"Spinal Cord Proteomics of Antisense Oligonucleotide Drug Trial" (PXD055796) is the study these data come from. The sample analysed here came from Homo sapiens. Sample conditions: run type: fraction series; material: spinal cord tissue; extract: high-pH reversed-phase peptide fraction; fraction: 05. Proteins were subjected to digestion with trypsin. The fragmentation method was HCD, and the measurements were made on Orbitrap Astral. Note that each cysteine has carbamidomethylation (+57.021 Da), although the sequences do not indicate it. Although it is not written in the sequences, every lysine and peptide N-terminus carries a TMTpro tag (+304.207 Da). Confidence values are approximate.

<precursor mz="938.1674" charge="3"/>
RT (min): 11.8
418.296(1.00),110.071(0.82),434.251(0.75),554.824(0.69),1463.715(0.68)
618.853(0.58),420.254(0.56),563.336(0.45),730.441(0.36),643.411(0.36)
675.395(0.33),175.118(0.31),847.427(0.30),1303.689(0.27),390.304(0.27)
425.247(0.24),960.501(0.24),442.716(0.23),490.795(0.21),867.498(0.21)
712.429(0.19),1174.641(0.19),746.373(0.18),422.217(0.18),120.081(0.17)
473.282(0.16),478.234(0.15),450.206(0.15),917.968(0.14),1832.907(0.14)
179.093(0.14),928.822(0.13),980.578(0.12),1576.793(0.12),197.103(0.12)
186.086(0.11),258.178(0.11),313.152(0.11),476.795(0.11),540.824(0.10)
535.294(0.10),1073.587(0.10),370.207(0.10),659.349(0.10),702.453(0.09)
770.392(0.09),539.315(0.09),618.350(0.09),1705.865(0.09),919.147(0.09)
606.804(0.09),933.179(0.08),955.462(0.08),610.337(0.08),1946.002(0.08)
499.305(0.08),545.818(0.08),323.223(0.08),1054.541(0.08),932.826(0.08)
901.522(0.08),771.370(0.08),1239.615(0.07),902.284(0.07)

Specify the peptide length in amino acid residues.
Length: 22 residues.

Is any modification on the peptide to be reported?
Modifications to report: none.

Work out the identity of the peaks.
y_1 +R	175.12
y_4 +NLA	473.28
y_6 +GE	659.35
y_7 +S	746.37
y_8 +T	847.43
y_9 +L	960.50
y_10 +I	1073.59
y_11 +T	1174.64
y_12 +E	1303.69
y_13 +C	1463.72
y_14 +I	1576.79
y_16 +QQ	1832.91
y_17 +I	1946.00
b_1 +I	418.30
b_3 +PQ	643.41
b_4 +S	730.44
b_5 +H	867.50
b_5²⁺	434.25
b_6 +I	980.58
b_6²⁺	490.80
b_7²⁺ +Q	554.82
b_8²⁺ +Q	618.85
b_9²⁺ +I	675.40
b_4-H2O	712.43
b_5-H2O²⁺	425.25
b_7-H2O²⁺	545.82
b_8-NH3²⁺	610.34
a_1	390.30
int. PQS	313.15
int. IQQ	370.21
int. PQSH	450.21
Imm-H	110.07

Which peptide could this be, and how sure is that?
{"IPQSHIQQICETILTSGENLAR": "99%"}

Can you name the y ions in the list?
y1, y4, y6, y7, y8, y9, y10, y11, y12, y13, y14, y16 and y17.

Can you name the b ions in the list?
b1, b3, b4, b5, b6, b7, b8 and b9.

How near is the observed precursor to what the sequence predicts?
Computed m/z 938.1697, giving -2.5 ppm error.